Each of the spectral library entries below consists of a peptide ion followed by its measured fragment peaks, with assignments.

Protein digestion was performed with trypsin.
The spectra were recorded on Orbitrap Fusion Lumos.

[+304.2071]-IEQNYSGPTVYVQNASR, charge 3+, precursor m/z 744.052
136.075	34	Imm-Y
175.119	11	y1
226.818	100	?
238.118	9	internal GPT-H2O
256.130	6	internal GPT
272.171	86	?
308.612	6	?
325.152	7	?
378.722	6	?
418.299	37	b1
447.230	10	y4
508.793	12	?
512.262	8	?
547.340	40	b2
572.293	100	?
575.289	21	y5
601.832	8	?
674.355	23	y6
675.407	28	?
676.401	8	?
704.878	13	?
709.377	17	?
725.372	11	?
761.451	9	a4
789.442	51	b4
837.420	67	y7
924.512	12	a5
936.490	17	y8
952.506	16	b5
1016.579	7	?
1037.539	14	y9
1039.534	14	b6
1079.540	7	b7-NH3
1096.556	6	b7
1097.566	13	?
1134.591	17	y10
1155.995	7	?
1191.613	22	y11
1278.642	25	y12
1326.691	6	?
Estimated confidence: 99%

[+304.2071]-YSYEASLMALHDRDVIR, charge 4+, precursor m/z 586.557
136.076	69	Imm-Y
173.128	10	?
175.119	23	y1
226.822	14	?
293.113	7	internal YE
305.214	6	intact tag
329.703	7	y5++
387.271	30	y3
424.212	5	?
440.283	9	a1
447.233	9	y7-NH3++
455.746	11	y7++
468.278	38	b1
502.299	8	y4
512.287	19	y8++
527.316	8	a2
537.299	34	b2-H2O
547.806	53	y9++
555.310	100	b2
604.813	9	y10-NH3++
613.326	97	y10++
658.399	13	y5
669.869	32	y11++
690.379	18	a3
700.362	13	b3-H2O
713.384	70	y12++
718.373	69	b3
748.903	62	y13++
756.400	12	y6-NH3
804.418	14	y14-H2O++
813.424	23	y14++
819.418	6	a4
839.386	7	?
847.415	42	b4
893.456	12	y7-NH3
918.452	11	b5
987.472	12	b6-H2O
1005.483	8	b6
1006.550	6	y8-NH3
1077.577	7	y9-NH3
Estimated confidence: 99%

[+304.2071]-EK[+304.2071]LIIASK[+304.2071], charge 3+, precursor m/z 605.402
226.812	6	?
226.828	13	?
232.177	7	?
233.180	9	?
305.214	6	intact tag
388.287	5	?
433.782	11	b2++
434.255	8	b1
451.319	11	y1
476.327	9	?
490.325	27	b3++
504.325	5	?
532.869	10	?
538.350	15	y2
546.866	39	b4++
603.409	26	b5++
609.388	28	y3
638.928	10	b6++
722.471	26	y4
755.497	5	?
791.509	12	?
818.513	7	?
819.505	6	?
827.031	45	?
827.530	100	?
829.535	22	?
835.556	12	y5
931.592	5	?
932.588	9	?
948.642	4	y6
979.647	4	b3
1044.675	4	?
1045.681	9	?
1092.729	4	b4
1116.704	5	?
1421.884	4	?
1491.918	19	?
1493.916	34	?
1495.918	18	?
1501.943	7	?
Estimated confidence: 99%